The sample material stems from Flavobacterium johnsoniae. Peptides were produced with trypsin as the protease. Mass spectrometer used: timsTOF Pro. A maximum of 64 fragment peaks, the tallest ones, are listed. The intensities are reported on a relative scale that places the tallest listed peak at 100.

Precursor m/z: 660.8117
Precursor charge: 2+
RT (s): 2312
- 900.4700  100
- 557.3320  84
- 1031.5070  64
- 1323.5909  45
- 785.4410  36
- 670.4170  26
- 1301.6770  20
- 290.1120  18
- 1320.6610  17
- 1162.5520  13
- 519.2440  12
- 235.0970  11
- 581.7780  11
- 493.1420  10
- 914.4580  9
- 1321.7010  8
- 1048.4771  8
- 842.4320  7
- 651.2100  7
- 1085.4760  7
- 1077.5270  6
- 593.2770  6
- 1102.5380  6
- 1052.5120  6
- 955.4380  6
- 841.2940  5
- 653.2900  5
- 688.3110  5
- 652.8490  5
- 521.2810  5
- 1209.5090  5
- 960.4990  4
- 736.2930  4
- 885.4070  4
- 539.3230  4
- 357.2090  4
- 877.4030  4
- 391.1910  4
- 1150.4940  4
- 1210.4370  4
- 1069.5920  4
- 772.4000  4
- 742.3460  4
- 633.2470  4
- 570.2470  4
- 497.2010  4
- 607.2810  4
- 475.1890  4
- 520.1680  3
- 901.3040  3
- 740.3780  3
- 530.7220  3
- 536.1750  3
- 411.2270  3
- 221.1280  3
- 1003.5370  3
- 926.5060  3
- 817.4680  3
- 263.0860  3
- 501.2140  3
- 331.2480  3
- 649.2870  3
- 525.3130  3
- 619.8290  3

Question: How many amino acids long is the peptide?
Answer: 12 amino acid residues.

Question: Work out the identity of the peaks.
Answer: y5 (557.3320), y6 (670.4170), y7 (785.4410), y8 (900.4700), y9 (1031.5070), y10 (1162.5520), y10^2+ (581.7780), b3 (290.1120), b5 (536.1750), b6 (651.2100), y5-H2O (539.3230), b10-H2O (1085.4760), internal MM (263.0860), internal PELA (411.2270), internal MDDI (475.1890), internal MMDD (493.1420)

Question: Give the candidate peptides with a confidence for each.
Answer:
#1 SAMMDDIPELAK (0.99)